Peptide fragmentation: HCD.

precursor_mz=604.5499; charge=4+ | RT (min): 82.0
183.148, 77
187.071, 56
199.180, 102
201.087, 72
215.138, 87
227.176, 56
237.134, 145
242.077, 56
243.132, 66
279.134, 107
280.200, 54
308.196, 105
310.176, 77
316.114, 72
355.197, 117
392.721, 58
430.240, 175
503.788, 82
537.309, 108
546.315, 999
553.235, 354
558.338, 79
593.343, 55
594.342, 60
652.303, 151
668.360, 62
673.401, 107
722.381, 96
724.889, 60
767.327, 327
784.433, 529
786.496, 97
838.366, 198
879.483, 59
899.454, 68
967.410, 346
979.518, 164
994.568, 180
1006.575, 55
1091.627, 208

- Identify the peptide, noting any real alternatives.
  VHSNDVDAEIEDPPIPEKPWK
Reliability: confident

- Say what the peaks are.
  187.071 -> int. DA; 201.087 -> int. AE; 215.138 -> int. EI-CO; 237.134 -> b2; 243.132 -> int. EI; 308.196 -> int. PPI; 316.114 -> int. DAE; 355.197 -> int. PEK; 392.721 -> y6++; 430.240 -> y3; 537.309 -> y9-H2O++; 546.315 -> y9++; 553.235 -> b5; 558.338 -> y4; 652.303 -> b6; 724.889 -> y12++; 767.327 -> b7; 784.433 -> y6; 838.366 -> b8; 967.410 -> b9; 994.568 -> y8; 1091.627 -> y9

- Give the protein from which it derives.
  SWI/SNF complex subunit SMARCC1 (SMARCC1, Q92922), residues 244 to 264.

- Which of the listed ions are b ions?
  b2, b5, b6, b7, b8 and b9.

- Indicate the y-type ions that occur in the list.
  y3, y4, y6, y8, y9 and y12.

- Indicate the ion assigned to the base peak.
  m/z 546.315 corresponds to y9++, i.e. the last 9 residues (PPIPEKPWK), charge 2+.